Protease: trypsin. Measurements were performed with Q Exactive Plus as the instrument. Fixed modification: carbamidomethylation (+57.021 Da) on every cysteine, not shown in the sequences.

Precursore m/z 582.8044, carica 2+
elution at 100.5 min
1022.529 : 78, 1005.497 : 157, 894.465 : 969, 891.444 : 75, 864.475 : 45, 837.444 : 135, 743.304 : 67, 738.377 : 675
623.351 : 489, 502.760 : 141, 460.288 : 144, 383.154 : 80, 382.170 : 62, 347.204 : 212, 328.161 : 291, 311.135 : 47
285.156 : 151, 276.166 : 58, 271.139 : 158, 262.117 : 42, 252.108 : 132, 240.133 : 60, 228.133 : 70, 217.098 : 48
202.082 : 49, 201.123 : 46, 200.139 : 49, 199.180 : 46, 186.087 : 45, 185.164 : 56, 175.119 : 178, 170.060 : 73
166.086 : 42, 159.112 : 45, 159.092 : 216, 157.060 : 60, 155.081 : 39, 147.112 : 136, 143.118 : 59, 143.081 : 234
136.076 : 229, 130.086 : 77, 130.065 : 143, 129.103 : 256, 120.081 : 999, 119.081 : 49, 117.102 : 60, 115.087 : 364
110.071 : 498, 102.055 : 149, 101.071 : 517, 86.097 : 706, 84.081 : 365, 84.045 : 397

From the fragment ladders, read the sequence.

The uncharged mass of the precursor at m/z 582.8044 (2+) is 1163.594 Da.

The y ions, taken from the C-terminus, build up from water plus a proton (19.018):
y1 175.119: +156.101 = R
y2 276.166: +101.047 = T
y3 347.204: +71.038 = A
y4 460.288: +113.084 = L/I
y5 623.351: +163.063 = Y
y6 738.377: +115.026 = D
y7 837.444: +99.067 = V
y8 894.465: +57.021 = G
y9 1022.529: +128.064 = Q
From the final y ion to the whole peptide (MH+): 142.07 = maybe A + A

b ladder as read from the N-terminus, with a proton (1.007) as the base:
b? 143.081: +142.074 = maybe A + A
b? 271.139: +128.058 = Q
b? 328.161: +57.022 = G

Sequence with mass gaps: (142.074 Da)QGVDYLATR. Each L may be isoleucine.

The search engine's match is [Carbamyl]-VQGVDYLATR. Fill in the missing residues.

[Carbamyl]-V weighs 142.074, for the gap of 142.074.
The peptide's calculated mass is 1163.593 Da.

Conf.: 90%
Interpreted peaks:
894.465 y8
86.097 L/I immonium
738.377 y6
101.071 Q immonium
623.351 y5
84.045 Q-NH3 immonium
115.087 a1
328.161 b3
143.081 b1
136.076 Y immonium
347.204 y3
175.119 y1
271.139 b2
1005.497 y9-NH3
285.156 int(QGV)
460.288 y4
502.760 y9-H2O 2+
837.444 y7
1022.529 y9
276.166 y2
311.135 b3-NH3
186.087 int(QG)